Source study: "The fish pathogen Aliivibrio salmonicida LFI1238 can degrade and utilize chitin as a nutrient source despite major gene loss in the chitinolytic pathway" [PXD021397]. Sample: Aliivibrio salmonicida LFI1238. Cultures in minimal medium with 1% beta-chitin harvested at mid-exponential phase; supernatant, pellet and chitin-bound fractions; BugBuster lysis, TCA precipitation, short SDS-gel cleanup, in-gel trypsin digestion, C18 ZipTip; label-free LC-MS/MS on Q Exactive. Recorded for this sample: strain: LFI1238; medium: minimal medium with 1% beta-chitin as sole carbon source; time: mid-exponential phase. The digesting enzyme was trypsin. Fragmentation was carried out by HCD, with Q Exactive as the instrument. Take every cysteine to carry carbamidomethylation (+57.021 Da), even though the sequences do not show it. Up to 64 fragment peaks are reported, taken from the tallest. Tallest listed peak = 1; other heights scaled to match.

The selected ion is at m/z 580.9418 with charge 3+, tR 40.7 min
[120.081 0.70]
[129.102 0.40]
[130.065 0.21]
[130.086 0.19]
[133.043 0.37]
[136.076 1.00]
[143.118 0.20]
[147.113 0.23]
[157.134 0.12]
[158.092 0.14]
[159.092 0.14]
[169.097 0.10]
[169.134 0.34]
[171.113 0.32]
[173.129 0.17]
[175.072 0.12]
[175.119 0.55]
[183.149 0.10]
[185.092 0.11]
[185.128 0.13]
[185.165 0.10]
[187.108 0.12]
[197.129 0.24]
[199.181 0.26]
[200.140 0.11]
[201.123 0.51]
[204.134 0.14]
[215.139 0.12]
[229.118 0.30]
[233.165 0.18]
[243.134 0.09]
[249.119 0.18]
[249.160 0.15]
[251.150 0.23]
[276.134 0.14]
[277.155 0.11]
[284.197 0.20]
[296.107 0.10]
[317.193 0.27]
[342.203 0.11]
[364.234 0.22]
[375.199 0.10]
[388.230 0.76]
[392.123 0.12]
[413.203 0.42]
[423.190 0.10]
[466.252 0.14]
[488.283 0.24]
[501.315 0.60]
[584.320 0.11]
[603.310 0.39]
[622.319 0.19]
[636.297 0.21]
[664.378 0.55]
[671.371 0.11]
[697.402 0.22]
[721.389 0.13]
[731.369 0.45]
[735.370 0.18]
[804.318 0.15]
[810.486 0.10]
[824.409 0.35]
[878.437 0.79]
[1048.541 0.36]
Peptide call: SSGCPSLDLCYLAAAR
ID confidence: 0.99
PTMs: only the fixed ones; Chemical formula: C72H117N21O25S2; Calculated monoisotopic mass: 1739.7971 Da; Share of listed intensity explained: 34%; From protein: Inositol-1-monophosphatase (suhB, B6EGX2); Organism: Aliivibrio salmonicida; Order taken from the database: G3-C4, P5-D8
Matched peaks:
[120.081 0.70] = none
[129.102 0.40] = none
[130.065 0.21] = none
[130.086 0.19] = none
[133.043 0.37] = Imm-C(cam)
[136.076 1.00] = Imm-Y
[143.118 0.20] = none
[147.113 0.23] = none
[157.134 0.12] = none
[158.092 0.14] = y1-NH3
[159.092 0.14] = none
[169.097 0.10] = none
[169.134 0.34] = none
[171.113 0.32] = none
[173.129 0.17] = none
[175.072 0.12] = b2
[175.119 0.55] = y1
[183.149 0.10] = none
[185.092 0.11] = none
[185.128 0.13] = none
[185.165 0.10] = none
[187.108 0.12] = none
[197.129 0.24] = none
[199.181 0.26] = none
[200.140 0.11] = none
[201.123 0.51] = none
[204.134 0.14] = none
[215.139 0.12] = none
[229.118 0.30] = none
[233.165 0.18] = none
[243.134 0.09] = none
[249.119 0.18] = none
[249.160 0.15] = none
[251.150 0.23] = none
[276.134 0.14] = none
[277.155 0.11] = none
[284.197 0.20] = none
[296.107 0.10] = none
[317.193 0.27] = y3
[342.203 0.11] = internal LDL
[364.234 0.22] = none
[375.199 0.10] = none
[388.230 0.76] = y4
[392.123 0.12] = b4
[413.203 0.42] = internal PSLD
[423.190 0.10] = none
[466.252 0.14] = none
[488.283 0.24] = none
[501.315 0.60] = y5
[584.320 0.11] = none
[603.310 0.39] = none
[622.319 0.19] = none
[636.297 0.21] = none
[664.378 0.55] = y6
[671.371 0.11] = none
[697.402 0.22] = none
[721.389 0.13] = none
[731.369 0.45] = none
[735.370 0.18] = none
[804.318 0.15] = b8
[810.486 0.10] = none
[824.409 0.35] = y7
[878.437 0.79] = none
[1048.541 0.36] = none
Probable co-eluting peptide: IGIFQDLAER, charge 2, m/z 581.32; its peaks: 171.113 -> b2 | 284.197 -> b3 | 375.199 -> y3 | 488.283 -> y4 | 603.310 -> y5 | 731.369 -> y6 | 878.437 -> y7 | 1048.541 -> y9